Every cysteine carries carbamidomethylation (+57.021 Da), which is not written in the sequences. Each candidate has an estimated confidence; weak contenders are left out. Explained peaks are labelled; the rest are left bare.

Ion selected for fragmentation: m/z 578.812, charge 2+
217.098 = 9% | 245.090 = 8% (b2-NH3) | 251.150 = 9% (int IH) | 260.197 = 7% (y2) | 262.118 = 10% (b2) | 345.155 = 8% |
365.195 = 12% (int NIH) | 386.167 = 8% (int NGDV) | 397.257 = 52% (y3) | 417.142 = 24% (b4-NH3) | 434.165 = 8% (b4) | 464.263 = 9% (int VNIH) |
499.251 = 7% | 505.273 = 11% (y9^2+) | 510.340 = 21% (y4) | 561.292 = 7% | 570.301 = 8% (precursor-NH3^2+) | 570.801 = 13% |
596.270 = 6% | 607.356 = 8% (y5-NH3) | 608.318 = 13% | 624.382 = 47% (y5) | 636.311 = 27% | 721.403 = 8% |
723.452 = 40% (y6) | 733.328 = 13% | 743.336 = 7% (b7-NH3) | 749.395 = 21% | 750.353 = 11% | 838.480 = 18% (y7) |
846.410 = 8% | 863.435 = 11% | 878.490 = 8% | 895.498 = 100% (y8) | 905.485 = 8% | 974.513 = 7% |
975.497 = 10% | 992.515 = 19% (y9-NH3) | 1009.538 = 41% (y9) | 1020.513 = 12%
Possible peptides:
- FNGDVNIHLK (99%)
Formula: C52H81N15O15; Calculated mass: 1155.6037 Da; Explained intensity: 69%; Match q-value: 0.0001

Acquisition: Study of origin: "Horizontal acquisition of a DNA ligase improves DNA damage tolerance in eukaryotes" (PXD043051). Material from Adineta vaga was analysed. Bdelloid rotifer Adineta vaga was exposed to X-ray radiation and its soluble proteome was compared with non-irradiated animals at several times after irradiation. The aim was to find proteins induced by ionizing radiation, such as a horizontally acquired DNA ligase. Sample conditions: material: whole animal soluble protein extract. Proteins were subjected to digestion with trypsin. MS used: timsTOF Pro.